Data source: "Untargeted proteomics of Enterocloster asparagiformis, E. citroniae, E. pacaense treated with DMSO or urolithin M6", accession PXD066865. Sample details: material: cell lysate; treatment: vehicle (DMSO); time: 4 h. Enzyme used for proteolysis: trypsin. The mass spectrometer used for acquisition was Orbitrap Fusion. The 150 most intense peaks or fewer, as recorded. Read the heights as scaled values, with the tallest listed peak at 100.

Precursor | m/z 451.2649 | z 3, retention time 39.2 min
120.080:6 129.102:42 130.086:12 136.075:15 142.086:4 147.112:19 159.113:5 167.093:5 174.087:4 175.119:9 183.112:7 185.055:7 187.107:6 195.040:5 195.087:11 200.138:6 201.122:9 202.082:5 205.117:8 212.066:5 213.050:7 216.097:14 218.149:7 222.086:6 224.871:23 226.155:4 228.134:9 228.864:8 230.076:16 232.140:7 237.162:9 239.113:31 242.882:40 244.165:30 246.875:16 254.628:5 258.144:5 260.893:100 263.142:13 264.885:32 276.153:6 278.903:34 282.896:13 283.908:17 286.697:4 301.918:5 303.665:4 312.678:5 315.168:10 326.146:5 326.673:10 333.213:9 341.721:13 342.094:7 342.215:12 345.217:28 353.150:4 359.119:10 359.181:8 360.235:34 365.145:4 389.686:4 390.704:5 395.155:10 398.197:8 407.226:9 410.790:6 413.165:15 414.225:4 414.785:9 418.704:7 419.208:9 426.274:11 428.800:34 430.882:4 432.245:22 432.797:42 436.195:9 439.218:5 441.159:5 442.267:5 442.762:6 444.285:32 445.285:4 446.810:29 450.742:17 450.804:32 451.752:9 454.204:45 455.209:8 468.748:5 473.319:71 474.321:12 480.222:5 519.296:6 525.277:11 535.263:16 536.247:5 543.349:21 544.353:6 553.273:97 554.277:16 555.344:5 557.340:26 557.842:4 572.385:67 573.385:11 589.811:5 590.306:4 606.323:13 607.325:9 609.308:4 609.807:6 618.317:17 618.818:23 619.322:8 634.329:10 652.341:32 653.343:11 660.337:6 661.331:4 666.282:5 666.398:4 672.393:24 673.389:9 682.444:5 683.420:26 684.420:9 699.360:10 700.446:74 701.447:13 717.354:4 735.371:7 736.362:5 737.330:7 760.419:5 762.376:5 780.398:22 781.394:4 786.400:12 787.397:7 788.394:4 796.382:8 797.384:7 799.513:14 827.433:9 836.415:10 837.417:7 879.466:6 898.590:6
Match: THSQVVQVIGRK
ID confidence: almost certain
Elemental formula: C58H102N20O17
Calculated mass: 1350.7732 Da
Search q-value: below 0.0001
Residues the ladder does not order: T1-H2, G10-R11
Labelled peaks:
553.273 b5
700.446 y6
473.319 y4
572.385 y5
454.204 b4
129.102 y1-H2O
360.235 y3
652.341 b6
239.113 b2
557.340 y10++
683.420 y6-NH3
780.398 b7
147.112 y1
554.277 b5 isotope
535.263 b5-H2O
799.513 y7
701.447 y6 isotope
342.215 y6-NH3++
130.086 y1-NH3
474.321 y4 isotope
573.385 y5 isotope
525.277 a5
653.343 b6 isotope
634.329 b6-H2O
315.168 internal SQV
326.673 b6++
436.195 b4-H2O
237.162 y4++
684.420 y6-NH3 isotope
455.209 b4 isotope
898.590 y8
879.466 b8
390.704 b7++
536.247 b5-NH3
326.146 b3
286.697 y5++
557.842 y10++ isotope